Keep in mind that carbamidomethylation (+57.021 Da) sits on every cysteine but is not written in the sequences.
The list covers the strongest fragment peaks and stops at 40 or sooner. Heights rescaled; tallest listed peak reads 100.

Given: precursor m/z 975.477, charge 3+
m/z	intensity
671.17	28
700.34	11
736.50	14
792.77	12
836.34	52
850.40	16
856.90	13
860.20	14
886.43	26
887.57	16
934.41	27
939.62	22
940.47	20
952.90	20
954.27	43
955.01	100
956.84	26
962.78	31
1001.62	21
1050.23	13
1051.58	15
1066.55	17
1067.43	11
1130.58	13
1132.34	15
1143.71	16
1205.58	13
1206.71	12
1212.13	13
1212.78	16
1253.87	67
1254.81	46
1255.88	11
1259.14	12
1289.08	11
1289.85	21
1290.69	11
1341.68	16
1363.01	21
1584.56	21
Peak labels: [(886.43, "y8"), (1001.62, "y9 +D"), (1130.58, "y10 +E"), (671.17, "y12++ +PI"), (856.90, "y15++ +WAD"), (1050.23, "y19++"), (1212.78, "b11"), (792.77, "b14++ +WAD"), (962.78, "b17++ +PIE"), (1289.08, "b23++"), (1066.55, "b10-NH3"), (887.57, "y8 M+1"), (1067.43, "b10-NH3 M+1")]
Sequence: (+43.01)-VKVWGNVGTVEWADPIEDPDPEVMAK (prob. 15%) / VK(+43.01)VWGNVGTVEWADPIEDPDPEVMAK (prob. 10%)
The fragments leave the site open.
Measured neutral mass: 2923.409 Da

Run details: Species in the dataset: Homo sapiens and Mus musculus. Polysome or detergent-resistant aggregate proteins precipitated with methanol-chloroform, reduced, alkylated and trypsin digested in urea. Peptides were separated by nanoLC on a C18 EASY-Spray column and analysed by data-dependent MS/MS on a Q Exactive Plus or Orbitrap Elite. The sample: method: CID, ion trap MS/MS peak list (MaxQuant). Proteins were subjected to digestion with trypsin. Low-resolution MS/MS; allow 0.5 m/z on fragment masses.